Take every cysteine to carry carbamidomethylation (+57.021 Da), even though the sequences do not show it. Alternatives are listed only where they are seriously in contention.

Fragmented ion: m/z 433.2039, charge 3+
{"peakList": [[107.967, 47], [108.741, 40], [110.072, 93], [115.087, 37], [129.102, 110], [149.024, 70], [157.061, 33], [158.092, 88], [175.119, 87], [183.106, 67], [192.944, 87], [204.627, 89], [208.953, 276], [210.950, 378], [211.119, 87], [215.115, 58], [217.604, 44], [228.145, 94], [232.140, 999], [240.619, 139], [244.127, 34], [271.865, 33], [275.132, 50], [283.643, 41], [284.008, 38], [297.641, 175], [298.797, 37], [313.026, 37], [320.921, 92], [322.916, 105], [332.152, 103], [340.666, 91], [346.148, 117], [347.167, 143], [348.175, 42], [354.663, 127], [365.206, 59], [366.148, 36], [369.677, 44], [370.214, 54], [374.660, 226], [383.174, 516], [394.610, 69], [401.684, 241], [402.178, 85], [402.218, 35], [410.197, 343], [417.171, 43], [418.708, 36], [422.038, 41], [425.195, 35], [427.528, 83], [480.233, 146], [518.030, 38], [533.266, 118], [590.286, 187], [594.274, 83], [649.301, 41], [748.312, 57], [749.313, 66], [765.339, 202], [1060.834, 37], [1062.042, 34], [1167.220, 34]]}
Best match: ARHDNNGVSDGR
Estimated confidence: 99%
Modified residues: none
Monoisotopic mass: 1296.5919 Da
Mass error: -1.6 ppm
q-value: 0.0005
Protein: L-ornithine 5-monooxygenase (pvdA, A0AAW9D659)
Protein positions: 462-473
Protein's organism: Burkholderia thailandensis
Measured neutral mass: 1296.590 Da
Order not shown by the fragments: A1-R2
Peak identities:
m/z 175.12: y1
m/z 232.14: y2
m/z 347.17: y3
m/z 217.60: y4^2
m/z 533.27: y5
m/z 590.29: y6
m/z 228.15: b2
m/z 365.21: b3
m/z 183.11: b3^2
m/z 480.23: b4
m/z 240.62: b4^2
m/z 594.27: b5
m/z 297.64: b5^2
m/z 354.66: b6^2
m/z 765.34: b7
m/z 383.17: b7^2
m/z 158.09: y1-17
m/z 215.12: y2-17
m/z 417.17: y4-17
m/z 211.12: b2-17
m/z 348.18: b3-17
m/z 346.15: b6-17^2
m/z 748.31: b7-17
m/z 374.66: b7-17^2
m/z 427.53: p-17^3
m/z 649.30: p^2
m/z 244.13: internal-GVS
m/z 110.07: H immonium

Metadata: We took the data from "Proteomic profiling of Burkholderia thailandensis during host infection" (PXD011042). Species in the dataset: Homo sapiens and Burkholderia thailandensis. Recorded for this sample: extract: total lysate (input); fraction: gel band 9. The protease used was trypsin. Acquisition instrument: Q Exactive.